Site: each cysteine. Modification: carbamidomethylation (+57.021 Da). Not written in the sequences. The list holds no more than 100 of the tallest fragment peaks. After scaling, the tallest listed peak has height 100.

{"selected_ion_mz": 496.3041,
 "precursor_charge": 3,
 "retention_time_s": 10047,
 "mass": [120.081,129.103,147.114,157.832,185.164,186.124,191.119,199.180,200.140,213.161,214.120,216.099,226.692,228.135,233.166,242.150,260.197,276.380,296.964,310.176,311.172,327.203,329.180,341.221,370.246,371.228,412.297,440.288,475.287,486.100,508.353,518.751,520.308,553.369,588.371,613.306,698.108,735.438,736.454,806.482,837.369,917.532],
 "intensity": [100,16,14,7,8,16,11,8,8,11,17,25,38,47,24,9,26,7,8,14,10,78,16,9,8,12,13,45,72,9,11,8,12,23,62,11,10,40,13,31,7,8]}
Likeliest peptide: INVLLQAFISQLK [99%]
Modifications: none | Precursor mass error: -1.0 ppm | Explained intensity: 77% | Bond coverage: 10 of 12 | Species: Homo sapiens | Measured neutral mass: 1485.890 Da | Order taken from the database: I1-N2, S10-Q11
Annotated peaks: y1 = 147.114, y2 = 260.197, y4 = 475.287, y5 = 588.371, y6 = 735.438, y7 = 806.482, b2 = 228.135, b3 = 327.203, b4 = 440.288, b5 = 553.369, y1-H2O = 129.103, y3-H2O = 370.246, y3-NH3 = 371.228, b3-NH3 = 310.176, a2 = 200.140, internal VL-CO = 185.164, internal NV-CO = 186.124, internal VL = 213.161, internal NV = 214.120, internal SQ = 216.099, internal LQ = 242.150, internal ISQ-H2O = 311.172, internal ISQ = 329.180, F immonium = 120.081

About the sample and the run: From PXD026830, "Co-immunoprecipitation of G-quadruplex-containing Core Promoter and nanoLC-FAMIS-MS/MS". The sample was taken from Homo sapiens. The study asks how G-quadruplex structures in core promoter DNA influence transcription by identifying nuclear proteins that bind a biotin-labeled G4-forming core promoter DNA. Pull-downs with HEK293T nuclear extract were done with or without the G4-stabilizing ligand TMPyP4 (20 µM). Experimental condition: strain: HEK293T; material: nuclear extract; extract: pull-down with biotinylated G4-containing core promoter DNA; treatment: TMPyP4; dose: 20 µM. Digest: trypsin. Mass spectrometer: Orbitrap Exploris 480. Fragmentation method: HCD.